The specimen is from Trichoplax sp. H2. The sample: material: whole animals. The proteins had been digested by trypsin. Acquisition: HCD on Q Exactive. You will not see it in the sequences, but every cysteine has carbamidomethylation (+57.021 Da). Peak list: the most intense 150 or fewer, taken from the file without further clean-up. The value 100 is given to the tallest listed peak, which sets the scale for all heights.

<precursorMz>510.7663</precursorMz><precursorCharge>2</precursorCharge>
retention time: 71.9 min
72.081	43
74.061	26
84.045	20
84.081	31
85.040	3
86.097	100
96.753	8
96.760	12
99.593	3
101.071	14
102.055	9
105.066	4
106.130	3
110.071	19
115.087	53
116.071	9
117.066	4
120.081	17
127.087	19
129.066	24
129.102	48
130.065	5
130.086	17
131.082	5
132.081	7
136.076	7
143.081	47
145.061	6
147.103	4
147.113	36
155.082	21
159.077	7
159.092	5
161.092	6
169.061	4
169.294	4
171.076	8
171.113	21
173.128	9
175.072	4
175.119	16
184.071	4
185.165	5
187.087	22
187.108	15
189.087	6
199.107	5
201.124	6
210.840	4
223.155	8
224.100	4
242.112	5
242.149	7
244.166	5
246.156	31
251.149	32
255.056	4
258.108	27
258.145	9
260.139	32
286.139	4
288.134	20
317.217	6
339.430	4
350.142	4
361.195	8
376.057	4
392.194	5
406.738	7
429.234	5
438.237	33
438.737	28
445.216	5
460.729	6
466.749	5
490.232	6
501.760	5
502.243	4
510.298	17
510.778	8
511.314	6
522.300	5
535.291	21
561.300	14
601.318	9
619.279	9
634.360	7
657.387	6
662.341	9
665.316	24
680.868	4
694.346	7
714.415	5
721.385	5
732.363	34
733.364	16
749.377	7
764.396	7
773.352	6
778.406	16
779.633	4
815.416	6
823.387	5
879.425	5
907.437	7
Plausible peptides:
  LGTSTSLDAR 90%
Formula: C41H73N13O17
Precursor error: -6.5 ppm
Explained intensity: 22%
Cleavages seen: 7 of 9
Source protein: Protein transport protein Sec24B (TRIADDRAFT_29956, B3S654)
Residues the ladder does not order: S6-D8
Peak identities: 175.119 y1+, 246.156 y2+, 561.300 y5+, 662.341 y6+, 749.377 y7+, 907.437 y9+, 171.113 b2+, 732.363 y7-NH3+, 445.216 y9-H2O++, 244.166 a3+, 501.760 precursor-H2O++, 74.061 imm. T, 86.097 imm. L/I, 733.364 y7-NH3+ M+1
Probably co-isolated: SGPGSVLM[Oxidation]QK (2+, m/z 510.26): 145.061 b2+, 147.113 y1+, 242.112 b3+, 535.291 y4+, 634.360 y5+, 721.385 y6+, 778.406 y7+